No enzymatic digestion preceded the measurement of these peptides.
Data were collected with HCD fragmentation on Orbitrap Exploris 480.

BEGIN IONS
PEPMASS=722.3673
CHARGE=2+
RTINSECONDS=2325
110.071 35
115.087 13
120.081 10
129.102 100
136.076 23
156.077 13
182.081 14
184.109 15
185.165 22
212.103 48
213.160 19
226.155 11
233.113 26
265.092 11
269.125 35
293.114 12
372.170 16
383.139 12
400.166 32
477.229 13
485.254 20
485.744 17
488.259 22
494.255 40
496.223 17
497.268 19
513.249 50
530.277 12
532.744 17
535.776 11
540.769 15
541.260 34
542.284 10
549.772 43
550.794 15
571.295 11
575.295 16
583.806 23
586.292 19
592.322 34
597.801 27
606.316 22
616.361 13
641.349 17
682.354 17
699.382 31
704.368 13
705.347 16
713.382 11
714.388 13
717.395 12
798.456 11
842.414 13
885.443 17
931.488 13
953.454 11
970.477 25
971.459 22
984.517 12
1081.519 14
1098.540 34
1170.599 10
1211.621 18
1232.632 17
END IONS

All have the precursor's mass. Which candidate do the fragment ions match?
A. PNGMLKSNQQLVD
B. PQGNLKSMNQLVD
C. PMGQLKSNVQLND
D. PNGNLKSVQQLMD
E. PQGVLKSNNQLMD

(A)
Matching b and y ions: 15 for A, 7 for B, 1 for C, 3 for D and 0 for E.

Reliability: high
Peak annotations: {"233.11": "y_2", "931.49": "y_8", "1232.63": "y_11", "212.10": "b_2", "269.13": "b_3", "400.17": "b_4", "513.25": "b_5", "641.35": "b_6", "842.41": "b_8", "970.48": "b_9", "485.74": "b_9++", "1098.54": "b_10", "549.77": "b_10++", "1211.62": "b_11", "606.32": "b_11++", "383.14": "b_4-NH3", "496.22": "b_5-NH3", "953.45": "b_9-NH3", "477.23": "b_9-NH3++", "1081.52": "b_10-NH3", "540.77": "b_10-H2O++", "541.26": "b_10-NH3++", "597.80": "b_11-NH3++", "184.11": "a_2", "372.17": "a_4", "485.25": "a_5", "185.17": "int(LV-CO)", "213.16": "int(LV)"}